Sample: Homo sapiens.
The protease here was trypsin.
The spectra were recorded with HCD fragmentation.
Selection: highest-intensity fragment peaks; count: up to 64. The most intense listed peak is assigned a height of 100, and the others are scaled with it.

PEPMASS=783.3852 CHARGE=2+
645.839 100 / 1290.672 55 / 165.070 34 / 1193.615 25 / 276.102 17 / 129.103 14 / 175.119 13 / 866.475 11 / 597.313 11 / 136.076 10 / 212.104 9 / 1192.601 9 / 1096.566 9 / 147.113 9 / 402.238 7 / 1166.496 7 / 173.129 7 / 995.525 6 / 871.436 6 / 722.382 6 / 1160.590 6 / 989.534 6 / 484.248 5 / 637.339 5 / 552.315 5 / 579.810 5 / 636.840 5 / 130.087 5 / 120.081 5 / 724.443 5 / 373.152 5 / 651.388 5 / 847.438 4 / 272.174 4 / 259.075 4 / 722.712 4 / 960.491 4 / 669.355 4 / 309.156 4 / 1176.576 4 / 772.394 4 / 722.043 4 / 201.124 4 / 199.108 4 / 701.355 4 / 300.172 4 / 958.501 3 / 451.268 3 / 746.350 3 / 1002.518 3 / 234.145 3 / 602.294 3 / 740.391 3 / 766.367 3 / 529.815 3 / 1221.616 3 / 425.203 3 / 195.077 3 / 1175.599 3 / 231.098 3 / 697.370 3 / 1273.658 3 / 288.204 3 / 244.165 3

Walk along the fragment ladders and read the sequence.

Converting the precursor at m/z 783.3852 (2+) to neutral mass gives 1564.756 Da.

From a start of water plus a proton (19.018), the y ions read from the C-terminal end:
y1 175.119: +156.101 = R
y2 288.204: +113.085 = L/I
y3 451.268: +163.064 = Y
y4 552.315: +101.047 = T
y5 651.388: +99.073 = V
y7 866.475: +215.087 = perhaps N + T, or Q + S (order unknown)
y8 995.525: +129.050 = E
y9 1096.566: +101.041 = T
y10 1193.615: +97.049 = P
y11 1290.672: +97.057 = P
Between the last y ion and the whole peptide (MH+): 275.09 = perhaps M(+15.99) + Q (order unknown)

Stepping through the b ions from the N-terminus, beginning from a proton (1.007):
b2 276.102: +275.095 = perhaps M(+15.99) + Q (order unknown)
b3 373.152: +97.050 = P

Together the steps give <gap 275.095>PPTE<gap 215.087>VTYLR, with each open stretch written as its mass. Each L may be isoleucine.

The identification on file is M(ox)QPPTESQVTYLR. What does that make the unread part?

275.095: M(ox)Q, 275.094 by calculation
215.087: SQ, 215.091 by calculation
Whole peptide: calculated 1564.756 Da, measured 1564.756.

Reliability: 99%
Ion assignments:
immonium Y 136.076
int(VT-CO) 173.129
y1 175.119
int(PT) 199.108
int(VT) 201.124
b2-CH4SO 212.104
int(TE) 231.098
b2-NH3 259.075
b2 276.102
y2 288.204
b3-CH4SO 309.156
b3 373.152
int(PPTE) 425.203
y3 451.268
y4 552.315
y10++ 597.313
y11-H2O++ 636.840
y11-H2O++ 13C 637.339
y11++ 645.839
y5 651.388
y12-NH3++ 701.355
y7 866.475
y8 995.525
y9 1096.566
y10-H2O 1175.599
y10 1193.615
y11 1290.672